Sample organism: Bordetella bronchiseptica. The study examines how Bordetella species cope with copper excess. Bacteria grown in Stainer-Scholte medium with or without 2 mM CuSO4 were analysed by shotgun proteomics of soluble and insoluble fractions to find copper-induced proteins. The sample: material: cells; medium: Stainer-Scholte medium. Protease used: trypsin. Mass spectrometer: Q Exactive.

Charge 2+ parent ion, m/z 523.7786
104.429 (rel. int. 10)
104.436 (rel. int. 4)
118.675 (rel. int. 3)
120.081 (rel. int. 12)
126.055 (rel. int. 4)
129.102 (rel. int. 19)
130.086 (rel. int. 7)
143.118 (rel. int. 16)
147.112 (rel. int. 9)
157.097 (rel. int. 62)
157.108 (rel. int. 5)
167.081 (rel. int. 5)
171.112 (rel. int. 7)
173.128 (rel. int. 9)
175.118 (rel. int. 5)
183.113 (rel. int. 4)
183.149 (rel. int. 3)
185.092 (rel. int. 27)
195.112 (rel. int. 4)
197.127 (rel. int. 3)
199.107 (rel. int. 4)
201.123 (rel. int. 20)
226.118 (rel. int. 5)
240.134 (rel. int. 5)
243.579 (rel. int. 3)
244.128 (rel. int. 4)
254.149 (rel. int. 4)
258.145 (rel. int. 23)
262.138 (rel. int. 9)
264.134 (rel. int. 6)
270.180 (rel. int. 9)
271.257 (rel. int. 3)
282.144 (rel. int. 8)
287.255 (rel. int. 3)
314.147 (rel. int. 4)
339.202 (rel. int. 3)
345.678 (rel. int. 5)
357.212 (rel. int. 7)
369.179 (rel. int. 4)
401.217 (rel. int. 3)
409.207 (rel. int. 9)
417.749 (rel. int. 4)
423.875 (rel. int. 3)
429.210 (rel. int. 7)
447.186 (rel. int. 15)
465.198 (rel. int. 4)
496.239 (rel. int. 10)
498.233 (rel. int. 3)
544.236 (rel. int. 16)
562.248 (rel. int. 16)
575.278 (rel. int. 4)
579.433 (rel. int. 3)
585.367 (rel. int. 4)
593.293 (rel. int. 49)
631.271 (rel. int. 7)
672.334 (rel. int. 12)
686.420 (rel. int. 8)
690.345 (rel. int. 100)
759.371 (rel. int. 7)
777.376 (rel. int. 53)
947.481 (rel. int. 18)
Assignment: VGISPPSFDK 0.99
Explained intensity: 83% | Bonds covered: 9 of 9 | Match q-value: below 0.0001 | Residues the ladder does not order: none
Peak identities:
104.429 (rel. int. 10) ?
104.436 (rel. int. 4) ?
118.675 (rel. int. 3) ?
120.081 (rel. int. 12) Imm-F
126.055 (rel. int. 4) ?
129.102 (rel. int. 19) a2
130.086 (rel. int. 7) y1-17
143.118 (rel. int. 16) int. GI-28
147.112 (rel. int. 9) y1
157.097 (rel. int. 62) b2
157.108 (rel. int. 5) ?
167.081 (rel. int. 5) int. SP-18
171.112 (rel. int. 7) int. GI
173.128 (rel. int. 9) int. IS-28
175.118 (rel. int. 5) ?
183.113 (rel. int. 4) int. IS-18
183.149 (rel. int. 3) ?
185.092 (rel. int. 27) int. SP
195.112 (rel. int. 4) int. PP
197.127 (rel. int. 3) ?
199.107 (rel. int. 4) ?
201.123 (rel. int. 20) int. IS
226.118 (rel. int. 5) ?
240.134 (rel. int. 5) int. GIS-18
243.579 (rel. int. 3) ?
244.128 (rel. int. 4) y2-18
254.149 (rel. int. 4) ?
258.145 (rel. int. 23) int. GIS
262.138 (rel. int. 9) y2
264.134 (rel. int. 6) int. SPP-18
270.180 (rel. int. 9) b3
271.257 (rel. int. 3) ?
282.144 (rel. int. 8) int. SPP
287.255 (rel. int. 3) ?
314.147 (rel. int. 4) ?
339.202 (rel. int. 3) b4-18
345.678 (rel. int. 5) y6^2+
357.212 (rel. int. 7) b4
369.179 (rel. int. 4) int. SPPS
401.217 (rel. int. 3) ?
409.207 (rel. int. 9) y3
417.749 (rel. int. 4) ?
423.875 (rel. int. 3) ?
429.210 (rel. int. 7) int. PPSF
447.186 (rel. int. 15) int. PSFD
465.198 (rel. int. 4) ?
496.239 (rel. int. 10) y4
498.233 (rel. int. 3) ?
544.236 (rel. int. 16) int. PPSFD
562.248 (rel. int. 16) ?
575.278 (rel. int. 4) y5-18
579.433 (rel. int. 3) ?
585.367 (rel. int. 4) ?
593.293 (rel. int. 49) y5
631.271 (rel. int. 7) ?
672.334 (rel. int. 12) y6-18
686.420 (rel. int. 8) ?
690.345 (rel. int. 100) y6
759.371 (rel. int. 7) y7-18
777.376 (rel. int. 53) y7
947.481 (rel. int. 18) y9